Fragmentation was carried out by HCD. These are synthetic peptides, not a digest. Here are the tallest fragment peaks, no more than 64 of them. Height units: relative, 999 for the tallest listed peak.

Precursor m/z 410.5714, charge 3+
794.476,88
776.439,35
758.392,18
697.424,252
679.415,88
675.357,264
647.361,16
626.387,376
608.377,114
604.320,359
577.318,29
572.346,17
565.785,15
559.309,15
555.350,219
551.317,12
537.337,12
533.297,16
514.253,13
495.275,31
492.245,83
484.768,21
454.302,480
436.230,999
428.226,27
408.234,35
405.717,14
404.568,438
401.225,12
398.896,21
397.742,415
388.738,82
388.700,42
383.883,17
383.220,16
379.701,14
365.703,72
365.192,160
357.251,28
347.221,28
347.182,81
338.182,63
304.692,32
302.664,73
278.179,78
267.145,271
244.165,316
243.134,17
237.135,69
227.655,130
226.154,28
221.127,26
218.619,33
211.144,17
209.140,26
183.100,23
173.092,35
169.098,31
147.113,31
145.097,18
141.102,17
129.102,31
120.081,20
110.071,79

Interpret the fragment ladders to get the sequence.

Precursor record: m/z 410.5714 | charge 3+ | neutral mass 1228.692 Da.

The y ladder begins at 19.018 (water plus a proton) and is read from the C-terminus:
y1 147.113: +128.095 = K
y2 244.165: +97.052 = P
y3 357.251: +113.086 = L/I
y4 454.302: +97.051 = P
y5 555.350: +101.048 = T
y6 626.387: +71.037 = A
y7 697.424: +71.037 = A
y8 794.476: +97.052 = P
Whole peptide (MH+) minus the last y ion: 435.22 = residues left unassigned

b ladder as read from the N-terminus, with a proton (1.007) as the base:
b2 237.135: +236.128 = perhaps H + V (order unknown)
b3 365.192: +128.057 = Q
b4 436.230: +71.038 = A
b6 604.320: +168.090 = perhaps A + P (order unknown)
b7 675.357: +71.037 = A

What the steps support is [236.128]QAPAATPLPK; they leave the rest open. Mass does not tell L from I, so L stands for either.

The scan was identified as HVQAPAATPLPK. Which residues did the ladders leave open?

236.128 = HV (calculated 236.127)
Whole peptide: calculated 1228.693 Da, measured 1228.692.

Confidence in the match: firm, 99%
What each peak is:
imm H	110.071
y1-H2O	129.102
internal AP-CO	141.102
internal AT-CO	145.097
y1	147.113
internal AP	169.098
internal AT	173.092
b3 2+	183.100
a2	209.140
internal PL	211.144
b4 2+	218.619
y2-H2O	226.154
y4 2+	227.655
b2	237.135
y2	244.165
b5 2+	267.145
y5 2+	278.179
b6 2+	302.664
y6-H2O 2+	304.692
b7 2+	338.182
b3-H2O	347.182
y3	357.251
b3	365.192
b8-H2O 2+	379.701
y8-H2O 2+	388.738
y8 2+	397.742
prec-H2O 3+	404.568
a4	408.234
b9-H2O 2+	428.226
b4	436.230
y4	454.302
b10-H2O 2+	484.768
b11-H2O 2+	533.297
y5-H2O	537.337
internal PAATPL	551.317
y5	555.350
b6	604.320
y6-H2O	608.377
y6	626.387
a7	647.361
b7	675.357
y7-H2O	679.415
y7	697.424
b8-H2O	758.392
y8	794.476